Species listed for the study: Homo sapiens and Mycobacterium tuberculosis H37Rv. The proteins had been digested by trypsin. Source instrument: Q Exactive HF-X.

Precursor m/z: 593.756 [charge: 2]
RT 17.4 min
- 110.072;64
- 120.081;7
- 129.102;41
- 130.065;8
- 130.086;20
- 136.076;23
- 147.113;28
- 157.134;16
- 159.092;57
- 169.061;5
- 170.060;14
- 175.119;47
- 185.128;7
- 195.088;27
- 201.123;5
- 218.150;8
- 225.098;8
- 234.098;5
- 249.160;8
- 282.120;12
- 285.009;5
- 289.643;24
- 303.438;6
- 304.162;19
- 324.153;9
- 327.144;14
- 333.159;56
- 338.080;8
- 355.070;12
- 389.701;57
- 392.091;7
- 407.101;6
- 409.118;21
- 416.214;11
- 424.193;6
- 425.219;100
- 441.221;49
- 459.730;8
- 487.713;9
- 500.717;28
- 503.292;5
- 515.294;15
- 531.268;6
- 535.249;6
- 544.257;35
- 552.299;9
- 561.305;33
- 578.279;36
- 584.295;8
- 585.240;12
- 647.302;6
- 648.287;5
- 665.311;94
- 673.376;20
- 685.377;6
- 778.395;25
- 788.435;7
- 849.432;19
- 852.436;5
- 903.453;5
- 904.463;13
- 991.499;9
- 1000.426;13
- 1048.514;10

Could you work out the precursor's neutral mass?
The m/z less the proton mass (1.00728), all multiplied by 2, is 1185.497 Da.

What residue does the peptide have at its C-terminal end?
It is arginine (R).

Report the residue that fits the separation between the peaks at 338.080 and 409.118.
The peaks are 71.038 apart, matching alanine (A) with residue mass 71.037.

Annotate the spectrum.
175.119 -> y1, 304.162 -> y2, 441.221 -> y3, 578.279 -> y4, 289.643 -> y4++, 665.311 -> y5, 333.159 -> y5++, 778.395 -> y6, 389.701 -> y6++, 849.432 -> y7, 425.219 -> y7++, 1000.426 -> y8, 500.717 -> y8++, 338.080 -> b2, 409.118 -> b3, 424.193 -> y3-NH3, 647.302 -> y5-H2O, 648.287 -> y5-NH3, 324.153 -> y5-H2O++, 416.214 -> y7-H2O++, 585.240 -> precursor-NH3++, 157.134 -> int AL-CO, 185.128 -> int AL, 201.123 -> int LS, 225.098 -> int SH, 110.072 -> Imm-H, 159.092 -> Imm-W

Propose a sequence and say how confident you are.
1) WC[+47.9847]ALSHHER (confidence 0.90)

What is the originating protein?
Serotransferrin (TF, P02787, Homo sapiens), residues 363 to 371.